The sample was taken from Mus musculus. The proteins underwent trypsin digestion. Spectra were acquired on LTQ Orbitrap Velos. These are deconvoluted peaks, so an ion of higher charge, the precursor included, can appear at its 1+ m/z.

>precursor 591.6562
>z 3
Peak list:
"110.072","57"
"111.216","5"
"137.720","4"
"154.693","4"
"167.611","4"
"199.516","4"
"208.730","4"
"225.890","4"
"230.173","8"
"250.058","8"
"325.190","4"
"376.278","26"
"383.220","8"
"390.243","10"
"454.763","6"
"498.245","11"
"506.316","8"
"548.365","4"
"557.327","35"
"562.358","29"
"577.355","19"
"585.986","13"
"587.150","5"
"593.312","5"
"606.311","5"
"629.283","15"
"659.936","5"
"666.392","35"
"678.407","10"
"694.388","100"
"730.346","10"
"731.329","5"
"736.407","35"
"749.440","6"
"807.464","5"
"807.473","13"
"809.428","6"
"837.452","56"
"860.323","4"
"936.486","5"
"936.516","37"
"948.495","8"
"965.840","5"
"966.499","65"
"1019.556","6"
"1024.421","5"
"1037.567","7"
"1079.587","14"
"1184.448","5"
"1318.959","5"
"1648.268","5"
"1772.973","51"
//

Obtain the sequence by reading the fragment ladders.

In neutral form, the 3+ precursor at m/z 591.6562 has a mass of 1771.947 Da.

Start at 19.018 (water plus a proton) and follow the y series from the C-terminus:
y1 376.278: +357.260 = K(+229.16)
y2 562.358: +186.080 = W
y3 736.407: +174.049 = C(+71.04)
y4 837.452: +101.045 = T
y5 966.499: +129.047 = E
y6 1079.587: +113.088 = L/I
From the last y ion to the whole peptide (MH+): 693.37 = an unresolved gap

b fragments, read from the N-terminus, starting with one proton (1.007):
b 557.327: +556.320 = an unresolved gap
b 694.388: +137.061 = H
b 807.464: +113.076 = L/I
b 936.516: +129.052 = E
b 1037.567: +101.051 = T
From the last b ion to the whole peptide (MH+, less water): 717.38 = an unresolved gap

The steps fix <556.320>HLETC(pam)WK(tmt), where a mass stands for residues that they leave open. I and L are not distinguished.

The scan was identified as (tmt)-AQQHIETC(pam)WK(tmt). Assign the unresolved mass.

(tmt)-AQQ accounts for the 556.320 gap (calc. 556.317).
Calculated mass 1771.945 Da; observed 1771.947 Da.

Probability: 0.99
Annotated peaks: 694.388 -> b4, 966.499 -> y5, 110.072 -> imm H, 837.452 -> y4, 1772.973 -> p, 936.516 -> b6, 666.392 -> a4, 736.407 -> y3, 557.327 -> b3, 562.358 -> y2, 376.278 -> y1, 1079.587 -> y6, 585.986 -> p-NH3+++, 948.495 -> y5-H2O, 230.173 -> whole tag, 1037.567 -> b7, 1019.556 -> b7-H2O, 606.311 -> b8++, 807.464 -> b5